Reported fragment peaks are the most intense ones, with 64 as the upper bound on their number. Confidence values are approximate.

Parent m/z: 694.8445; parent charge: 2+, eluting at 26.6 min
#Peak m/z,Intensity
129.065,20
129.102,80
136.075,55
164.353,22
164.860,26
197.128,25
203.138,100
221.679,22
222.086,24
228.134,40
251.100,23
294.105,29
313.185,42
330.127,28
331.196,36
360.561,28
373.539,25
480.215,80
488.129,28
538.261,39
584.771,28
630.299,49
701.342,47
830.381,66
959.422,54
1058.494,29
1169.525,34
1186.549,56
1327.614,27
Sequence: GQKGMQAEEVQIA [almost certain, 99%]
Molecular formula: C57H97N17O21S
Error: -1.5 ppm
Matched intensity: 59%
Bonds covered: 6 of 12
Observed mass: 1387.674 Da
Order taken from the database: G1-Q6, I12-A13
Fragment ions:
y2 203.138
y3 331.196
b6 630.299
b7 701.342
b8 830.381
b9 959.422
b9^2 480.215
b10 1058.494
b11 1186.549
y3-H2O 313.185
b11-NH3 1169.525
b11-H2O^2 584.771
internal VQ 228.134
internal AEE 330.127

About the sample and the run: The proteins were cleaved with trypsin. Run on Orbitrap Fusion Lumos, fragmented with HCD.